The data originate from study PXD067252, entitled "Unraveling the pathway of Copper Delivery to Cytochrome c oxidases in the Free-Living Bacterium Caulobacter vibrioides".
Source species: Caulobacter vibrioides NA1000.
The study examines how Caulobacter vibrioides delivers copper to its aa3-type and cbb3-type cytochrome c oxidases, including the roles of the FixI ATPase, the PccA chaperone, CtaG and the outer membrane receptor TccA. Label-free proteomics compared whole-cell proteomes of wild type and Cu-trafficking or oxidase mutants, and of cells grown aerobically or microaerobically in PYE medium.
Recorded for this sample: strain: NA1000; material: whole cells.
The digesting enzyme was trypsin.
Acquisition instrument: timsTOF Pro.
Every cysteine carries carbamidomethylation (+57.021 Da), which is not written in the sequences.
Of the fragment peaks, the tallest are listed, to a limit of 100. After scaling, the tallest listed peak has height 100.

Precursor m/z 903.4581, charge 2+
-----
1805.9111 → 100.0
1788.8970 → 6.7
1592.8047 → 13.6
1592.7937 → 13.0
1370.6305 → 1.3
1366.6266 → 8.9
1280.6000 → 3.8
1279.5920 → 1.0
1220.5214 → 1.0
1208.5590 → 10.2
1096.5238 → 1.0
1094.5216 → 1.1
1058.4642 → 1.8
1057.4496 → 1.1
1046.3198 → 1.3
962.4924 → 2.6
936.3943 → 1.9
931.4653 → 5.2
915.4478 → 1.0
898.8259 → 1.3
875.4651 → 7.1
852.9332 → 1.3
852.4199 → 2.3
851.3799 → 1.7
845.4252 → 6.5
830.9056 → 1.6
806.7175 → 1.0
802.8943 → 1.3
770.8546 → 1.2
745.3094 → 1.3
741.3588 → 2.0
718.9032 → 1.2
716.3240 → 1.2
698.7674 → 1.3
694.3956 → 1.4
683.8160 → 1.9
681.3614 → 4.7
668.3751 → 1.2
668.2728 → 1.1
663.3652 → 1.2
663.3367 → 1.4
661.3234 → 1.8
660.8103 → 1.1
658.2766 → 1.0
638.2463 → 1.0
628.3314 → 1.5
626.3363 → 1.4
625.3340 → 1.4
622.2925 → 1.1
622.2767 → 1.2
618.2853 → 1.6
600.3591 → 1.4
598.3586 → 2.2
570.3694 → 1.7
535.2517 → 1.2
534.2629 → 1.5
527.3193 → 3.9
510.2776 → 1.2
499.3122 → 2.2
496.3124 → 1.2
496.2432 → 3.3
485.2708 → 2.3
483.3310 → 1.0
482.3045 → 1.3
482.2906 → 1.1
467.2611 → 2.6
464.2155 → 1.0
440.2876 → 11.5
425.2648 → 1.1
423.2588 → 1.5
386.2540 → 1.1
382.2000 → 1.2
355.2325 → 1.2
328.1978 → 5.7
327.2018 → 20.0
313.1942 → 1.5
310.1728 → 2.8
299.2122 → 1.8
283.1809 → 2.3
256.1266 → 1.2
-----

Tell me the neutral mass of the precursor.
It is 1804.902 Da, since (m/z − 1.00728) × 2 gives that value.

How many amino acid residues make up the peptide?
A total of 16 residues.

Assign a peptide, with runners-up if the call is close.
NVLLSANYSYGKDAYK (99%)

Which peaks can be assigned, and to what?
299.2122	a3
310.1728	y2
327.2018	b3
423.2588	b4-NH3
440.2876	b4
464.2155	int(YGKD)
496.2432	y4
527.3193	b5
598.3586	b6
663.3367	y6-H2O
681.3614	y6
683.8160	y12 2+
694.3956	b7-H2O
875.4651	b8
931.4653	y8
962.4924	b9
1094.5216	y9
1208.5590	y10
1279.5920	y11
1366.6266	y12
1592.7937	y14
1805.9111	prec

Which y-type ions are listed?
y2, y4, y6, y8, y9, y10, y11, y12 and y14.

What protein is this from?
Beta-barrel porin type 2 (CCNA_00162, A0A0H3C3X1), residues 349 to 364.